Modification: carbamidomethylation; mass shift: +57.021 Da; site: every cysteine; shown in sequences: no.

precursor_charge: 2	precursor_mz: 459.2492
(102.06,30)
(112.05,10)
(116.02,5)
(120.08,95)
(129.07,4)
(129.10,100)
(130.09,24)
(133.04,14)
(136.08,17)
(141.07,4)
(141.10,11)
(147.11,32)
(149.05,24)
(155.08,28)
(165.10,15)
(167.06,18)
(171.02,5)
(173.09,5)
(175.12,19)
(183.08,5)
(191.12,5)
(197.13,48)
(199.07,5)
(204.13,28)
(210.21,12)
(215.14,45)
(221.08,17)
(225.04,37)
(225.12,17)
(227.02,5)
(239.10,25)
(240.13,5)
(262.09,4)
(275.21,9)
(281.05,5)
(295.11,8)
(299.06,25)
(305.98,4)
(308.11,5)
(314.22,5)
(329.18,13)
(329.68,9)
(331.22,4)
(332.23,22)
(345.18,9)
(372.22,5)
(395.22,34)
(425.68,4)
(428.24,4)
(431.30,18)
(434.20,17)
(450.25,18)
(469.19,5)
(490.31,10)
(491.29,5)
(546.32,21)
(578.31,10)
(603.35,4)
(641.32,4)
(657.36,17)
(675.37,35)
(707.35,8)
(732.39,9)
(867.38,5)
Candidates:
1. ELEDVKGK (0.99)
Molecular formula: C39H68N10O15
Error: -3.0 ppm
Cleavages seen: 6 of 7
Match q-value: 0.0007
From protein: Nuclease SbcCD subunit C (sbcC, Q18AP3)
Organism: Clostridioides difficile
Observed mass: 916.484 Da
Peak annotations:
102.06: a1
129.10: y1-H2O
130.09: y1-NH3
147.11: y1
204.13: y2
215.14: a2
225.12: b2-H2O
314.22: y3-H2O
329.18: y6-H2O²⁺
332.23: y3
431.30: y4
450.25: prec-H2O²⁺
469.19: b4-H2O
546.32: y5
657.36: y6-H2O
675.37: y6

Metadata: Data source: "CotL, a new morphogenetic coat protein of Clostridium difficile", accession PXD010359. Sample species: Clostridioides difficile 630. Experimental condition: strain: 630; material: spores; extract: total spore proteins, urea 8 M. The enzyme used for digestion was trypsin. MS2 spectra: HCD, acquired on Q Exactive HF.